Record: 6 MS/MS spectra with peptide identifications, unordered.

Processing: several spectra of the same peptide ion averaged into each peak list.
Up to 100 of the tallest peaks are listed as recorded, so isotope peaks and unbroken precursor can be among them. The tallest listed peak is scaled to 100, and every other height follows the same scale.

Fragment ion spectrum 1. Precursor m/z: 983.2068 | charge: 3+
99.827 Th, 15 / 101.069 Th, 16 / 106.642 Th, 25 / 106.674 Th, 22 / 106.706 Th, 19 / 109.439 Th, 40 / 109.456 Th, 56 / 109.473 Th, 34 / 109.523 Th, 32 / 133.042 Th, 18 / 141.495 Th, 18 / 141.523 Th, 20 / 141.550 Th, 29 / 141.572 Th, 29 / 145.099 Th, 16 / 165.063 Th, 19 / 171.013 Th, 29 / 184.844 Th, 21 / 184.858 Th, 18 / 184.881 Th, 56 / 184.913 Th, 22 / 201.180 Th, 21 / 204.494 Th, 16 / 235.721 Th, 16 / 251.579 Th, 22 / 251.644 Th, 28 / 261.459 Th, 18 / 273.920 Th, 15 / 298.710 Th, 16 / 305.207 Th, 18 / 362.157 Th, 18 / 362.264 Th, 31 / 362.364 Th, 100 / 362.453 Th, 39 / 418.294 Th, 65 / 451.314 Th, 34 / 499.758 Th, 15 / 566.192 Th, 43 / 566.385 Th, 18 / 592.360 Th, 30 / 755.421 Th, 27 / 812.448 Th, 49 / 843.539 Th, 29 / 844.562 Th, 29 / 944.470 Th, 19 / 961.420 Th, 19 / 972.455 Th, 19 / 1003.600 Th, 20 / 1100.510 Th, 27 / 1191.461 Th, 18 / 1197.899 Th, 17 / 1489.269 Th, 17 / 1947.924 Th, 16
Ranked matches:
1. (+304.21)-LSSYGC(+57.02)QITVVPSTFPAAEALK(+304.21) | probable, 90%
Modifications: an iTRAQ 8-plex tag on the N-terminus, carbamidomethylation on C6 and an iTRAQ 8-plex tag on K22
Protein: Carbamoyl phosphate synthase small chain, chloroplastic (CARA, Q9LVW7)
Protein positions: 259-280
Fragment assignments: y1 +K(+304.21) 451.314 | y7 1003.600 | b1 +(+304.21)-L 418.294 | b3 +SS 592.360 | b4 +Y 755.421 | b5 +G 812.448 | b6 +C(+57.02) 972.455 | b7 +Q 1100.510 | a6 944.470 | immonium Q 101.069 | immonium C(cam) 133.042 | intact tag 305.207

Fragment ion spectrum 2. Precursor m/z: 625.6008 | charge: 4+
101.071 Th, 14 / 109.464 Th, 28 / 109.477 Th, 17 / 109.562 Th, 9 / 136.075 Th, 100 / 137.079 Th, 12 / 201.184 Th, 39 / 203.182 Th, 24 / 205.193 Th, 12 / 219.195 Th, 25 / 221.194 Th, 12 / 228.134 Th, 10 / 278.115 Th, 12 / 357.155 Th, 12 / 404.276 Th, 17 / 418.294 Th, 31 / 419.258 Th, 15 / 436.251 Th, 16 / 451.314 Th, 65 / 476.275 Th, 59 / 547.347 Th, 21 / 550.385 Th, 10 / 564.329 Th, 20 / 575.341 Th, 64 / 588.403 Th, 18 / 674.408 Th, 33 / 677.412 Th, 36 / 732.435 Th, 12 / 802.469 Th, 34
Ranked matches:
1. (+304.21)-NGVVQLIYNNQFQPEK(+304.21) | probable, 90%
Modifications: an iTRAQ 8-plex tag on the N-terminus and an iTRAQ 8-plex tag on K16
Protein: Peroxiredoxin Q, chloroplastic (PRXQ, Q9LU86)
Protein positions: 189-204
Fragment assignments: y1 +K(+304.21) 451.314 | y3 +PE 677.412 | b1 +(+304.21)-N 419.258 | b2 +G 476.275 | b3 +V 575.341 | b4 +V 674.408 | b5 +Q 802.469 | a3 547.347 | internal VQ 228.134 | internal YN 278.115 | internal NNQ 357.155 | immonium Q 101.071 | immonium Y 136.075 | immonium Y isotope 137.079

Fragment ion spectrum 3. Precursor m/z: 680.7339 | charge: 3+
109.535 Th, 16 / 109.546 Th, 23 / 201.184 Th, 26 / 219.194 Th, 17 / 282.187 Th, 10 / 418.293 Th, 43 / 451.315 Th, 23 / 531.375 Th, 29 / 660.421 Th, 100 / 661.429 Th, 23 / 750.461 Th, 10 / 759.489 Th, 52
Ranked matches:
1. (+304.21)-LLEVLSEAMGLEK(+304.21) | confident, 99%
Modifications: an iTRAQ 8-plex tag on the N-terminus and an iTRAQ 8-plex tag on K13
Protein: Naringenin,2-oxoglutarate 3-dioxygenase (F3H, Q9S818)
Protein positions: 171-183
Fragment assignments: y1 +K(+304.21) 451.315 | y4 +GLE 750.461 | b1 +(+304.21)-L 418.293 | b2 +L 531.375 | b3 +E 660.421 | b4 +V 759.489 | b3 isotope 661.429

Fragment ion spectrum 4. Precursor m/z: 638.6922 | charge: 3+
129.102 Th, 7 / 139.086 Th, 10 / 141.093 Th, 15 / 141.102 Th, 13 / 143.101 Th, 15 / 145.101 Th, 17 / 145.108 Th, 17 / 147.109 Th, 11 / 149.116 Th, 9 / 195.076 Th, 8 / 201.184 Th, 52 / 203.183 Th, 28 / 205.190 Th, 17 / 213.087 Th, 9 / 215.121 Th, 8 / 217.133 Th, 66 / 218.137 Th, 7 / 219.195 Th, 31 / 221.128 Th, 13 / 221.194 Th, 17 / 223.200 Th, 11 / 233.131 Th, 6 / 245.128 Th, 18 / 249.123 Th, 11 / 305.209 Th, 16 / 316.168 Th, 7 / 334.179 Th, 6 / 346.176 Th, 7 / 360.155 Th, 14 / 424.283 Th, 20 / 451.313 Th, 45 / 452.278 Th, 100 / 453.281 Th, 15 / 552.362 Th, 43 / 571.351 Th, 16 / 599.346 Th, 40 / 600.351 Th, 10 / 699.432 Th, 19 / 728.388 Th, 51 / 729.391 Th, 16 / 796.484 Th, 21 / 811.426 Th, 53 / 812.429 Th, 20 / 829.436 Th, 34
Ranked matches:
1. (+304.21)-FFETFAAPFTK(+304.21) | confident, 99%
Modifications: an iTRAQ 8-plex tag on the N-terminus and an iTRAQ 8-plex tag on K11
Fragment assignments: y1 +K(+304.21) 451.313 | y2 +T 552.362 | y3 +F 699.432 | y4 +P 796.484 | b1 +(+304.21)-F 452.278 | b2 +F 599.346 | b3 +E 728.388 | b4 +T 829.436 | b4-H2O 811.426 | a1 424.283 | a2 571.351 | internal PF-CO 217.133 | internal TF-CO 221.128 | internal PF 245.128 | internal TF 249.123 | internal APF 316.168 | internal PFT 346.176 | intact tag 305.209 | internal PF-CO isotope 218.137 | b1 isotope 453.281 | b2 isotope 600.351 | b3 isotope 729.391 | b4-H2O isotope 812.429

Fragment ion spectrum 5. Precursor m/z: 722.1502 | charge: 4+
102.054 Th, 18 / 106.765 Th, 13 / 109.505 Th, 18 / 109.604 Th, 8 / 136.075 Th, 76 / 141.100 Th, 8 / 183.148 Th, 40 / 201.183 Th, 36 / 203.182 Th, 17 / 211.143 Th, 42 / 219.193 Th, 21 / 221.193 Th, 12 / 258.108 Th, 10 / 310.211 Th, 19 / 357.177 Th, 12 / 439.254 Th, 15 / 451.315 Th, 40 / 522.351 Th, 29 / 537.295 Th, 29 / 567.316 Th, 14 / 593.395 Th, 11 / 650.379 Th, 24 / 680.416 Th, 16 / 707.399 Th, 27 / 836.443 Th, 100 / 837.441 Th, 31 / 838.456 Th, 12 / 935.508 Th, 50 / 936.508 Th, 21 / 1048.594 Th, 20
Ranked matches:
1. (+304.21)-TMLGEVLYPLVEQVEAESAAK(+304.21) | confident, 99%
Modifications: an iTRAQ 8-plex tag on the N-terminus and an iTRAQ 8-plex tag on K21
Protein: Polyadenylate-binding protein 2 (PAB2, P42731)
Protein positions: 557-577
Fragment assignments: y1 +K(+304.21) 451.315 | y2 +A 522.351 | y4 +SA 680.416 | b2 +(+304.21)-TM 537.295 | b3 +L 650.379 | b4 +G 707.399 | b5 +E 836.443 | b6 +V 935.508 | b7 +L 1048.594 | internal PL-CO 183.148 | internal PL 211.143 | internal EQ 258.108 | internal PLV 310.211 | internal VEQ 357.177 | internal PLVE 439.254 | internal PLVEQ 567.316 | immonium E 102.054 | immonium Y 136.075 | b5 isotope 837.441 | b5 2nd isotope 838.456 | b6 isotope 936.508

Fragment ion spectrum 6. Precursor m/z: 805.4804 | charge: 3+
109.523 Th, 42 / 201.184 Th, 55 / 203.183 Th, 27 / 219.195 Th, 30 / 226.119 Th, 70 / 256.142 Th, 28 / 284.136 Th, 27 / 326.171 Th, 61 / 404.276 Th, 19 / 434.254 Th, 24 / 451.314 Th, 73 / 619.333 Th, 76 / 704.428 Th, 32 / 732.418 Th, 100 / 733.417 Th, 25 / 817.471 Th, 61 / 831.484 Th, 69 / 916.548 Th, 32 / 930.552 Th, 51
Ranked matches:
1. (+304.21)-EQGIVVPWAPQVELLK(+304.21) | probable, 90%
Modifications: an iTRAQ 8-plex tag on the N-terminus and an iTRAQ 8-plex tag on K16
Fragment assignments: y1 +K(+304.21) 451.314 | b1 +(+304.21)-E 434.254 | b3 +QG 619.333 | b4 +I 732.418 | b5 +V 831.484 | b6 +V 930.552 | a4 704.428 | internal PQ 226.119 | internal PW-CO 256.142 | internal PW 284.136 | b4 isotope 733.417

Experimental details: Derived from Arabidopsis thaliana. Spectra were acquired by HCD fragmentation.